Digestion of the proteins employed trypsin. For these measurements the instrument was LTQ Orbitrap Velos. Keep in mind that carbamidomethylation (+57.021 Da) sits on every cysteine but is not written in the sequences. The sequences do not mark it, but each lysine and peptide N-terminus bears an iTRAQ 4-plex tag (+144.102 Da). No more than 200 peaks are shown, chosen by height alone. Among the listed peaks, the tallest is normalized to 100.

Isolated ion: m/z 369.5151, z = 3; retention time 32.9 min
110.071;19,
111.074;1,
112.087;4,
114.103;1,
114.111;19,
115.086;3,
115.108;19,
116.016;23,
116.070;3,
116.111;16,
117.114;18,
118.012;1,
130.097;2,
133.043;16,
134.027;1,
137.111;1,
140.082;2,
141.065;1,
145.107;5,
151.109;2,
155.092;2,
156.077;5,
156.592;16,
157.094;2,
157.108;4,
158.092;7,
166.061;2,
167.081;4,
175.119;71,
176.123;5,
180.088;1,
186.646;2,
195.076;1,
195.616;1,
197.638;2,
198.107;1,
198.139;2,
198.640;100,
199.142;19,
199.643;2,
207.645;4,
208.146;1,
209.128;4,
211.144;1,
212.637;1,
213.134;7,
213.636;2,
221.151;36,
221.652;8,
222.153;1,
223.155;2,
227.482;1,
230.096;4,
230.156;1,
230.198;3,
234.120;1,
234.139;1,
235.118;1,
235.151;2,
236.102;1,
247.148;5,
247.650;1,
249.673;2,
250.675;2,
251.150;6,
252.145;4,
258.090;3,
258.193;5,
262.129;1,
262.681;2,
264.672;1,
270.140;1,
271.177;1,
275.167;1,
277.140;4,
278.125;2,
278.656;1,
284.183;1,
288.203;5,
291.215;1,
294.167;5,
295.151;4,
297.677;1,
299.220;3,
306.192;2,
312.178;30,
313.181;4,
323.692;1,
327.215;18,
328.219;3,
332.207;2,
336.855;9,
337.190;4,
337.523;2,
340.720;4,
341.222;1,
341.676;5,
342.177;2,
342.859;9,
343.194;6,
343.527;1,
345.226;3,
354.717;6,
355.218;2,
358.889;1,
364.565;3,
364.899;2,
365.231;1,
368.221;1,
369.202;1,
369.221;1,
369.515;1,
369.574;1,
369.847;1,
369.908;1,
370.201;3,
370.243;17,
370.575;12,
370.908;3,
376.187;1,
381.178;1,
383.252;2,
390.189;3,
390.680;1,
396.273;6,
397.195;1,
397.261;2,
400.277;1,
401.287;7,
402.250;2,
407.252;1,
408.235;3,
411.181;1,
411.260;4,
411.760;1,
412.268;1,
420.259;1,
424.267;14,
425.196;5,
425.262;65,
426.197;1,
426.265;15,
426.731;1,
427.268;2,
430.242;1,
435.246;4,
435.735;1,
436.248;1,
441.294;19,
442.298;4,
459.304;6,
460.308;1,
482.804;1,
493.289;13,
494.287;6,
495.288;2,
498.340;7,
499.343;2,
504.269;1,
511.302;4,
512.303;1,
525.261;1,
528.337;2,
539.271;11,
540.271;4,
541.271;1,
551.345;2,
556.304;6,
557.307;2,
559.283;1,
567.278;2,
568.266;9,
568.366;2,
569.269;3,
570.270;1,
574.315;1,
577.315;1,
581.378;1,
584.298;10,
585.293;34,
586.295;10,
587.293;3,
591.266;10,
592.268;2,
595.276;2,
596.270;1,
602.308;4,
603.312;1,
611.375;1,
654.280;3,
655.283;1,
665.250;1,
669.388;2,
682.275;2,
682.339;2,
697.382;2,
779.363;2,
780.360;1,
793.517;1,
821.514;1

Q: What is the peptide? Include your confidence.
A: LS(ph)PCLHR (prob. 99%)

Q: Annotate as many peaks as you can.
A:
* 175.119 = y1
* 312.178 = y2
* 156.592 = y2²⁺
* 425.262 = y3
* 213.134 = y3²⁺
* 585.293 = y4
* 682.339 = y5
* 341.676 = y5²⁺
* 258.193 = b1
* 425.196 = b2
* 682.275 = b4
* 157.108 = y1-H2O
* 158.092 = y1-NH3
* 294.167 = y2-H2O
* 295.151 = y2-NH3
* 407.252 = y3-H2O
* 408.235 = y3-NH3
* 567.278 = y4-H2O
* 568.266 = y4-NH3
* 376.187 = y6-H3PO4²⁺
* 327.215 = b2-H3PO4
* 424.267 = b3-H3PO4
* 584.298 = b4-H3PO4
* 697.382 = b5-H3PO4
* 230.198 = a1
* 397.195 = a2
* 654.280 = a4
* 336.855 = precursor-H3PO4³⁺
* 369.515 = precursor³⁺
* 223.155 = internal LH-CO
* 230.096 = internal PC-CO
* 251.150 = internal LH
* 258.090 = internal PC
* 411.181 = internal CLH
* 110.071 = imm(H)
* 112.087 = imm(R-NH3)
* 133.043 = imm(C(cam))
* 145.107 = cleaved tag
* 114.103 = reporter ion
* 114.111 = reporter ion
* 115.108 = reporter ion
* 116.111 = reporter ion
* 117.114 = reporter ion
* 111.074 = imm(H) M+1
* 157.094 = y2²⁺ M+1
* 176.123 = y1 M+1
* 213.636 = y3²⁺ M+1
* 313.181 = y2 M+1
* 328.219 = b2-H3PO4 M+1
* 337.190 = precursor-H3PO4³⁺ M+1
* 337.523 = precursor-H3PO4³⁺ M+2
* 342.177 = y5²⁺ M+1
* 369.847 = precursor³⁺ M+1
* 426.197 = b2 M+1
* 426.265 = y3 M+1
* 427.268 = y3 M+2
* 569.269 = y4-NH3 M+1
* 570.270 = y4-NH3 M+2
* 586.295 = y4 M+1
* 587.293 = y4 M+2
* 655.283 = a4 M+1

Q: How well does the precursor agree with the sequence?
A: Expected m/z 369.5148; deviation +0.8 ppm.

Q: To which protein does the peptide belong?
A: Protein FAM117A (FAM117A, Q9C073), residues 206 to 212.

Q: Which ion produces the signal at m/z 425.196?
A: m/z 425.196 = b2; the first 2 residues (LS), charge 1+.